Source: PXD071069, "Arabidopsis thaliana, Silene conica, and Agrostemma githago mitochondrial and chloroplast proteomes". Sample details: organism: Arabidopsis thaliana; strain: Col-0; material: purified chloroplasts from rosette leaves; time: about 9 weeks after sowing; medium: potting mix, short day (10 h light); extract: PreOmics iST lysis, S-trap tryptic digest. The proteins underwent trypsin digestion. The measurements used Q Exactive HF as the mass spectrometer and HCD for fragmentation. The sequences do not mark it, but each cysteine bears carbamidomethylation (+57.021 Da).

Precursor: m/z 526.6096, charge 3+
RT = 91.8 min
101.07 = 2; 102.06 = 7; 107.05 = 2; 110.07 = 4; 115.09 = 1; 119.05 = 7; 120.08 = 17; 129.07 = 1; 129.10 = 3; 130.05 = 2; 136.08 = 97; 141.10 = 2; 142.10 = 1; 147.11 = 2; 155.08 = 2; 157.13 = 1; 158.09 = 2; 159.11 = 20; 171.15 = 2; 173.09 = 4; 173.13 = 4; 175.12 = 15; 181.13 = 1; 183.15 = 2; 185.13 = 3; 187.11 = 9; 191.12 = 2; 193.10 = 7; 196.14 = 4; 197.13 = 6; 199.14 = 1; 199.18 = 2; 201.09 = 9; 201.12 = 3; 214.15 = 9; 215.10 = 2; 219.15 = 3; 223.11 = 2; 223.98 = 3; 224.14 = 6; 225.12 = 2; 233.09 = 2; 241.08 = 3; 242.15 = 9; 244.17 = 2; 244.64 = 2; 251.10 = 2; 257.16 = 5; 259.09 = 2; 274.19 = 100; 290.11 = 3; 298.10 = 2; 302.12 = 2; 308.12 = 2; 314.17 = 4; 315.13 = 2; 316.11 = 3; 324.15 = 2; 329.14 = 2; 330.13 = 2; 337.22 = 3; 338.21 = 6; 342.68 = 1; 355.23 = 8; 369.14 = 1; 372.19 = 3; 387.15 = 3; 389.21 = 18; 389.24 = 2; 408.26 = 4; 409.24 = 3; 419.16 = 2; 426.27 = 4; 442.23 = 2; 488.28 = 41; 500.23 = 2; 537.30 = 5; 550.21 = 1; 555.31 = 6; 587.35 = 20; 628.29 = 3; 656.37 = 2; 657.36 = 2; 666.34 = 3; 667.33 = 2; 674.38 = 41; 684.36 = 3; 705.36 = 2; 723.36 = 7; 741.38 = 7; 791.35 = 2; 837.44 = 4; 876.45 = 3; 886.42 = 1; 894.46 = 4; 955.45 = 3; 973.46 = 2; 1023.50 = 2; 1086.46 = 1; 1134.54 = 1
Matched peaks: 175.12 -> y1, 274.19 -> y2, 389.21 -> y3, 488.28 -> y4, 244.64 -> y4^2, 587.35 -> y5, 674.38 -> y6, 837.44 -> y7, 894.46 -> y8, 1023.50 -> y9, 242.15 -> b2, 355.23 -> b3, 426.27 -> b4, 555.31 -> b5, 684.36 -> b6, 741.38 -> b7, 158.09 -> y1-NH3, 257.16 -> y2-NH3, 372.19 -> y3-NH3, 656.37 -> y6-H2O, 657.36 -> y6-NH3, 876.45 -> y8-H2O, 1134.54 -> y10-H2O, 224.14 -> b2-H2O, 225.12 -> b2-NH3, 337.22 -> b3-H2O, 338.21 -> b3-NH3, 408.26 -> b4-H2O, 409.24 -> b4-NH3, 537.30 -> b5-H2O, 666.34 -> b6-H2O, 667.33 -> b6-NH3, 723.36 -> b7-H2O, 886.42 -> b8-H2O, 973.46 -> b9-H2O, 101.07 -> a1, 214.15 -> a2, 157.13 -> internal IA-CO, 159.11 -> internal SV-CO, 171.15 -> internal VV-CO, 173.09 -> internal AE-CO, 185.13 -> internal IA, 187.11 -> internal SV, 199.14 -> internal VV, 201.09 -> internal AE, 215.10 -> internal VD, 223.11 -> internal YS-CO, 233.09 -> internal YS-H2O, 241.08 -> internal EE-H2O, 251.10 -> internal YS, 259.09 -> internal EE, 290.11 -> internal GYS-H2O, 298.10 -> internal EEG-H2O, 308.12 -> internal GYS, 314.17 -> internal IAE, 316.11 -> internal EEG, 330.13 -> internal AEE, 387.15 -> internal AEEG, 102.06 -> immonium E, 136.08 -> immonium Y
Ranking: {"QLIAEEGYSVVDVR": 0.99}
Modifications: none
Elemental formula: C69H112N18O24
Calculated mass: 1576.8097 Da
Matched intensity: 83%
Bonds covered: 12 of 13
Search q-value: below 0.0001
Precursor neutral mass: 1576.807 Da